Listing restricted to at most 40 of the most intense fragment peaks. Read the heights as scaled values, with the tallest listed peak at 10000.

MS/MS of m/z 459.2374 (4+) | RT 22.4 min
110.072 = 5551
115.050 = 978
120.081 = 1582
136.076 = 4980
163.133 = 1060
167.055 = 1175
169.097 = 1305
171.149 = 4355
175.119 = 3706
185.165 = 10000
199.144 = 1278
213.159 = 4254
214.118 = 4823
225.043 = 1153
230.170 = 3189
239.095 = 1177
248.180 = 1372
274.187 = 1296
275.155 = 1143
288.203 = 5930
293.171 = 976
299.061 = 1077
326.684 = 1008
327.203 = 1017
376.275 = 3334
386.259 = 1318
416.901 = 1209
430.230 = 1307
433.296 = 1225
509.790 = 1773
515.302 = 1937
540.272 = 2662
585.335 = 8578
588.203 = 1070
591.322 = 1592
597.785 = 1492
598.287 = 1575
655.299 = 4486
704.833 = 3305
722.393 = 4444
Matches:
#1 GGVLVVDDYGHHPAEIR (99%)
Chemical formula: C81H124N24O25 | Bond coverage: 12 of 16 | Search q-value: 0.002 | Source protein: UDP-N-acetylmuramate--L-alanine ligase (murC, A0ABX6NFP6) | Organism: Oceanidesulfovibrio marinus | Neutral mass: 1832.920 Da | Order not shown by the fragments: Y9-G10, P13-E15
Explained peaks: 175.119 is y1+, 288.203 is y2+, 585.335 is y5+, 293.171 is y5++, 722.393 is y6+, 430.230 is y7++, 540.272 is y9++, 597.785 is y10++, 655.299 is y11++, 704.833 is y12++, 115.050 is b2+, 214.118 is b3+, 327.203 is b4+, 169.097 is int(PA), 171.149 is int(VV-CO), 185.165 is int(VL-CO), 199.144 is int(VV), 213.159 is int(VL), 110.072 is imm H, 136.076 is imm Y, 598.287 is y10++ isotope

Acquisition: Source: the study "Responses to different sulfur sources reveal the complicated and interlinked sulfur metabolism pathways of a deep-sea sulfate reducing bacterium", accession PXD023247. Sample origin: Oceanidesulfovibrio marinus. Sample conditions: run type: fraction series; strain: CS1; material: cells. Digestion protease: trypsin. MS/MS on Q Exactive Plus, fragmentation by HCD.